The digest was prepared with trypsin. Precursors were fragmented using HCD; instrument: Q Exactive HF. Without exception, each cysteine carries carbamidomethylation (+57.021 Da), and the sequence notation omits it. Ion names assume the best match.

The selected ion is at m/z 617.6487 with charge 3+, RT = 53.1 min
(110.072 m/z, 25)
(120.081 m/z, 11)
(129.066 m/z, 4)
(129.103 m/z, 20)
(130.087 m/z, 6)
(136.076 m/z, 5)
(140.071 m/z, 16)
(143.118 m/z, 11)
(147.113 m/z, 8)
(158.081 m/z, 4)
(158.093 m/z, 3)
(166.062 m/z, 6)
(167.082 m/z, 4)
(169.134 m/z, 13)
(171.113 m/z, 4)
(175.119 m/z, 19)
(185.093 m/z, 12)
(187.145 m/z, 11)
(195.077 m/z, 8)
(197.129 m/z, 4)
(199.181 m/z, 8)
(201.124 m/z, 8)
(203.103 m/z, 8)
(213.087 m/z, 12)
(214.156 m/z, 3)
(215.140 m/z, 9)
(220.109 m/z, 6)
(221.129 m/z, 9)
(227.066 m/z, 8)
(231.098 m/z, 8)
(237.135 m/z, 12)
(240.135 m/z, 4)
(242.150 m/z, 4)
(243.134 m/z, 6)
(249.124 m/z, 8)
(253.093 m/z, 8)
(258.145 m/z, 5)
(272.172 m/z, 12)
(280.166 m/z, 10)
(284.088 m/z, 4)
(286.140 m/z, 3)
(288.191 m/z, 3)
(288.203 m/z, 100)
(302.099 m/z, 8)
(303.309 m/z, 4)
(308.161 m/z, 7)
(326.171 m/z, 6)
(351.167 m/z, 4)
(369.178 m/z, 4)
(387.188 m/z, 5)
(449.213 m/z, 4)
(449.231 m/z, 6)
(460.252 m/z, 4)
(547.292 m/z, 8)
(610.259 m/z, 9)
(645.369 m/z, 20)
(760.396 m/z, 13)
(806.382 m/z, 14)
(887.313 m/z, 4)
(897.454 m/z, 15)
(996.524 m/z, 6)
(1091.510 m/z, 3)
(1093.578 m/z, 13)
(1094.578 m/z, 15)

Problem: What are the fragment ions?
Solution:
ion	m/z
y1 +R	175.119
y2 +I	288.203
y4 +GD	460.252
y6 +GK	645.369
y7 +D	760.396
y8 +H	897.454
y8++	449.231
y9 +V	996.524
y10 +P	1093.578
y10++	547.292
b2 +ET	231.098
y1-NH3	158.093
b2-H2O	213.087
b3-H2O	326.171
a2	203.103
GL-CO internal	143.118
PV-CO internal	169.134
GL internal	171.113
TL-CO internal	187.145
PV internal	197.129
TL internal	215.140
VH internal	237.135
LE internal	243.134
HD internal	253.093
EDG-H2O internal	284.088
DGL internal	286.140
EDG internal	302.099
PVHD internal	449.213
immonium H	110.072
y10 iso1	1094.578

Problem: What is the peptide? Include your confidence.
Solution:
  ETLEDGLPVHDGKGDIR (near certain)

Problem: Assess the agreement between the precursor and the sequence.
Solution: Error +3.9 ppm vs. calculated m/z 617.6463.

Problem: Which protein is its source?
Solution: Heme oxygenase 2 (Hmox2, O70252), residues 246 to 262.

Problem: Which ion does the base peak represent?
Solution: Ion y2 is the peak at m/z 288.203: the last 2 residues (IR), charge 1+.

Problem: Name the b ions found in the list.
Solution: b2.